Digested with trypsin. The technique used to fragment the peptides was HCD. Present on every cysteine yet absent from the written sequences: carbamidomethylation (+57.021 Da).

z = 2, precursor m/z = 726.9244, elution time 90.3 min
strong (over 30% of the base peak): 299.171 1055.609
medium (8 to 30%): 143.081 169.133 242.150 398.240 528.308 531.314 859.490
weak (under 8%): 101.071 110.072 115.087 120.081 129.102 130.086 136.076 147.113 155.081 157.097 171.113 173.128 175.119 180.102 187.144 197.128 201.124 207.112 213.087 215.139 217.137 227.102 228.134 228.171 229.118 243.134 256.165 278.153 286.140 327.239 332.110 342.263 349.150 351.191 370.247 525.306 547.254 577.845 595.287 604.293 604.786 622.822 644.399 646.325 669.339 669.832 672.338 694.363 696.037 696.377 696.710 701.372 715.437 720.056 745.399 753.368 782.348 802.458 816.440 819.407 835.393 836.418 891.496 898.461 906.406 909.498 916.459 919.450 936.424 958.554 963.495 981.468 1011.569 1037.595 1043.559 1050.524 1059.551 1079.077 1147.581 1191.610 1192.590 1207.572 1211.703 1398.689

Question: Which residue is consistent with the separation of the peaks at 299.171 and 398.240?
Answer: Difference 99.069, in line with valine (V) (residue mass 99.068).

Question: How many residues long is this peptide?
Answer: Its length is 15 residues.

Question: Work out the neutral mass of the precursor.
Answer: The neutral mass is 1451.834 Da, from (m/z − 1.00728) × 2.

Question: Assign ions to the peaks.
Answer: 115.087 is a1; 129.102 is y1-H2O; 130.086 is y1-NH3; 143.081 is b1; 147.113 is y1; 157.097 is internal VG; 169.133 is internal VP-CO; 173.128 is internal TV-CO; 197.128 is internal VP; 201.124 is internal TV; 228.171 is y2-H2O; 242.150 is b2; 256.165 is internal VGV; 286.140 is internal PST; 299.171 is b3; 370.247 is a4; 398.240 is b4; 525.306 is internal PVGSAL; 528.308 is y11^2+; 531.314 is y5; 577.845 is y12^2+; 644.399 is y6; 715.437 is y7; 859.490 is y9; 958.554 is y10; 1037.595 is y11-H2O; 1055.609 is y11; 1211.703 is y13

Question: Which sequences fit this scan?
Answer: (+43.01)-VVGVPVGSALPSTVK - firm
Probable co-eluting peptide: IETDHWPGPPSFAVVGPDMK, 3+, precursor 727.35. Ions: 243.134 is b2; 278.153 is y2; 547.254 is y5; 646.325 is y6; 782.348 is b6; 936.424 is b8; 963.495 is y9; 1050.524 is y10; 1147.581 is y11